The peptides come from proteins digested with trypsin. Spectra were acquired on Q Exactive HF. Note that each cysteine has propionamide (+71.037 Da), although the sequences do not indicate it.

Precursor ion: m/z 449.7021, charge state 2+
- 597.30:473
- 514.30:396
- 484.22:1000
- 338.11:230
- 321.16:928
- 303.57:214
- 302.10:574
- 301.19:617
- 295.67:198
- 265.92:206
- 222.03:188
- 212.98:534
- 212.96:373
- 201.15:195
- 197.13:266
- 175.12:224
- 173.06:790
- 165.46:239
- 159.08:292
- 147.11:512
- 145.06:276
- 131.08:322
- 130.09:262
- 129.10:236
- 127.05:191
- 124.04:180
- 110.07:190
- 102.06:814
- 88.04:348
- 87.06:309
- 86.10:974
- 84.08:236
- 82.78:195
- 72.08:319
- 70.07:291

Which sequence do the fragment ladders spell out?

Precursor neutral mass is 897.390 Da (m/z 449.7021, charge state 2+).

Reading the y ions from the C-terminus, with water plus a proton (19.018) as the start:
y1 147.11: +128.09 = K
y2 321.16: +174.05 = C(+71.04)
y3 484.22: +163.06 = Y
y4 597.30: +113.08 = L/I
Taking the last y ion from MH+ leaves 301.10 = perhaps D + W (order unknown)

Starting from a proton (1.007), the b series reads from the N-terminus:
b2 173.06: +172.05 = perhaps D + G (order unknown)
b3 302.10: +129.04 = E

These singly charged ions give only part of the sequence: <gap 172.05>ELYCK. Read L as L or I.

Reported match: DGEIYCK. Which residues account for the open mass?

172.05 Da is DG, whose residues add up to 172.048.
Whole peptide: calculated 897.390 Da, measured 897.390.

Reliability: strong, 95%
Ions assigned:
mz,ion
84.08,imm K-NH3
86.10,imm L/I
88.04,a1
102.06,imm E
129.10,y1-H2O
130.09,y1-NH3
145.06,a2
147.11,y1
173.06,b2
302.10,b3
321.16,y2
338.11,internal YC
484.22,y3
597.30,y4